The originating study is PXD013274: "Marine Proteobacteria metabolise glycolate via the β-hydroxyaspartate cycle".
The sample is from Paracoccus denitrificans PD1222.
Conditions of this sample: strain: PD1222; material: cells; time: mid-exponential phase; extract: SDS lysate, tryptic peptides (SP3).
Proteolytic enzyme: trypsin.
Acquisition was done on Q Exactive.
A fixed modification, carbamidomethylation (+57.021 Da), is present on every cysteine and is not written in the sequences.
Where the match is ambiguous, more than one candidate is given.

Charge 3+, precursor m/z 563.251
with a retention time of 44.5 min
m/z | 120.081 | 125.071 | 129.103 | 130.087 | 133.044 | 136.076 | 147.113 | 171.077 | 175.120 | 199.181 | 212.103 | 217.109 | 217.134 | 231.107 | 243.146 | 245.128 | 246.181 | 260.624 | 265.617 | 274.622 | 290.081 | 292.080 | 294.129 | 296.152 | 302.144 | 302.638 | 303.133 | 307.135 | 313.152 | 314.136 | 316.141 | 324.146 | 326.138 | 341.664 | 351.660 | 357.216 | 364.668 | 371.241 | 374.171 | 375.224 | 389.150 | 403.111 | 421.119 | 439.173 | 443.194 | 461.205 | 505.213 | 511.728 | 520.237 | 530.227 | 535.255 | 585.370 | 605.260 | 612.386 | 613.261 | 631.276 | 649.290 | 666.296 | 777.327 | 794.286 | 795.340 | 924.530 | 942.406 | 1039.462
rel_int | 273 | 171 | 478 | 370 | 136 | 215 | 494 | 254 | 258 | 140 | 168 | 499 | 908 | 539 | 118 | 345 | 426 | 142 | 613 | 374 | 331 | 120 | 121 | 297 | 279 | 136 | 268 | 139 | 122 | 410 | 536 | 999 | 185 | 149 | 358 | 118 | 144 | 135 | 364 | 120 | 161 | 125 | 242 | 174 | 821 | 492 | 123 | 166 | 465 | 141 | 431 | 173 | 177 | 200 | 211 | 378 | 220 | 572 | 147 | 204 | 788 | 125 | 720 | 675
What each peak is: 147.113 (y1+ +K) | 246.181 (y2+ +V) | 375.224 (y3+ +E) | 535.255 (y4+ +C) | 666.296 (y5+ +M) | 795.340 (y6+ +E) | 942.406 (y7+ +F) | 1039.462 (y8+ +P) | 520.237 (y8++) | 324.146 (b2+ +HW) | 461.205 (b3+ +H) | 231.107 (b3++) | 274.622 (b4++ +S) | 649.290 (b5+ +T) | 511.728 (b8++ +PFE) | 129.103 (y1-H2O+) | 130.087 (y1-NH3+) | 357.216 (y3-H2O+) | 777.327 (y6-H2O+) | 443.194 (b3-H2O+) | 530.227 (b4-H2O+) | 265.617 (b4-H2O++) | 631.276 (b5-H2O+) | 316.141 (b5-H2O++) | 364.668 (b6-H2O++) | 296.152 (a2+) | 217.134 (internal PF-CO) | 245.128 (internal PF) | 290.081 (internal CE) | 292.080 (internal MC) | 374.171 (internal PFE) | 389.150 (internal CEV) | 403.111 (internal EMC-H2O) | 421.119 (internal EMC) | 505.213 (internal PFEM) | 794.286 (internal PFEMCE) | 120.081 (imm F) | 133.044 (imm C(cam))
Candidate: HWHSTPFEMCEVK
Estimated probability: 0.99
Alternative assignments: none
PTMs: only the fixed ones
Formula: C75H106N20O21S2
Backbone bonds with an ion: 11 of 12
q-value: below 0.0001
Taxon: Paracoccus denitrificans
Observed mass: 1686.731 Da
Order taken from the database: H1-W2